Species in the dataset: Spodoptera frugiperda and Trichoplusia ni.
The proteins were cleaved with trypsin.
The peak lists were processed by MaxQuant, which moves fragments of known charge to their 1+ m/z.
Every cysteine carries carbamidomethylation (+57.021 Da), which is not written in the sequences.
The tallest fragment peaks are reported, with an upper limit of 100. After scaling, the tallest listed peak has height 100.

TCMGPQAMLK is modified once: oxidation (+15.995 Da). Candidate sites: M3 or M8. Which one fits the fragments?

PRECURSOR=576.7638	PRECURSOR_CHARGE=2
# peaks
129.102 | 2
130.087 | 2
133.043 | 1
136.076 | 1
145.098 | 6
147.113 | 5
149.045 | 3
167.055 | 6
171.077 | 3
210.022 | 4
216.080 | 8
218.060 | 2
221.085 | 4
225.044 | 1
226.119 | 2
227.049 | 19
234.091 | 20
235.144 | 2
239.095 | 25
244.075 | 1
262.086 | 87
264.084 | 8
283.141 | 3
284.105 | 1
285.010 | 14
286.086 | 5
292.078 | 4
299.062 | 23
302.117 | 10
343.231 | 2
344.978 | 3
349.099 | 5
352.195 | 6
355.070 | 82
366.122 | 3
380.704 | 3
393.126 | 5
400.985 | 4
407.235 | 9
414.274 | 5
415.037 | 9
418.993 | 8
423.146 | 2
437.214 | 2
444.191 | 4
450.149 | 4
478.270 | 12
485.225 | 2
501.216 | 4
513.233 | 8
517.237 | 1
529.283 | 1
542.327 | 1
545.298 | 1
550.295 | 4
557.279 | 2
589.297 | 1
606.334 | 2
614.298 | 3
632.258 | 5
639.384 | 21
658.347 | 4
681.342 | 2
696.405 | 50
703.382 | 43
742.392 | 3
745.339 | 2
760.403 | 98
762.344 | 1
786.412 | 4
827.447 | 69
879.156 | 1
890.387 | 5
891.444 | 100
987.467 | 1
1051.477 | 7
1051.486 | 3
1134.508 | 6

The modification lies on M8, hence TCMGPQAM[Oxidation]LK. M8 accounts for y4 at 478.270, y6 at 703.382 and y7 at 760.403, which M3 cannot do.

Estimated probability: 0.99
Matched peaks: 129.10: y1-H2O, 130.09: y1-NH3, 133.04: Imm-C(cam), 147.11: y1, 226.12: int. PQ, 234.09: a2, 244.08: b2-H2O, 262.09: b2, 264.08: int. CM-CO, 283.14: int. GPQ, 292.08: int. CM, 349.10: int. CMG, 352.20: y6++, 380.70: y7++, 393.13: b3, 407.24: y3, 414.27: y4-CH4SO, 444.19: int. PQAM[Oxidation], 450.15: b4, 478.27: y4, 542.33: y5-CH4SO, 557.28: int. PQAM[Oxidation]L, 589.30: y5-NH3, 606.33: y5, 639.38: y6-CH4SO, 696.41: y7-CH4SO, 703.38: y6, 760.40: y7, 827.45: y8-CH4SO, 891.44: y8, 1051.48: y9